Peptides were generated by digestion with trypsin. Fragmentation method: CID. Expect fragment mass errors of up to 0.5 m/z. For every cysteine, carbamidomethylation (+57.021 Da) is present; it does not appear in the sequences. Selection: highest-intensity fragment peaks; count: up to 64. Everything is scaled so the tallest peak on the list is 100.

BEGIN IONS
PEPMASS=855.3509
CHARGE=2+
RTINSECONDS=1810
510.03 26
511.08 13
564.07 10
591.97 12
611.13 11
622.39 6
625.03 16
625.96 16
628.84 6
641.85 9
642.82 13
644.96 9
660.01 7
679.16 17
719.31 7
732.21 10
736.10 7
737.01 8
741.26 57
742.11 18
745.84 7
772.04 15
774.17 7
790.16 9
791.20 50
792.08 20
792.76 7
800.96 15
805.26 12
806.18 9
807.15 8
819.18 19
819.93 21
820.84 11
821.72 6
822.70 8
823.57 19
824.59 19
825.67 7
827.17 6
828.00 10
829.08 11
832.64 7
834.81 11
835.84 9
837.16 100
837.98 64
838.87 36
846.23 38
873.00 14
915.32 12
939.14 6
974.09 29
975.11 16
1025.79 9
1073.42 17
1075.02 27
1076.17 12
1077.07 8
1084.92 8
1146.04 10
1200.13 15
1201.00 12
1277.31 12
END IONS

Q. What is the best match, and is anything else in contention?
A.
* VEYGDATTTM(+15.99)DPADAH	secure, 99%

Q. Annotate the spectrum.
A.
y5+: 510.03
y6+: 625.03
y7+: 772.04
y8+: 873.00
y9+: 974.09
y13++: 660.01
y14++: 741.26
b5+: 564.07
b7+: 736.10
b8+: 837.16
b11+: 1200.13
b8-H2O+: 819.18
precursor-H2O++: 846.23
b8+ isotope: 837.98
y9+ isotope: 975.11
b11+ isotope: 1201.00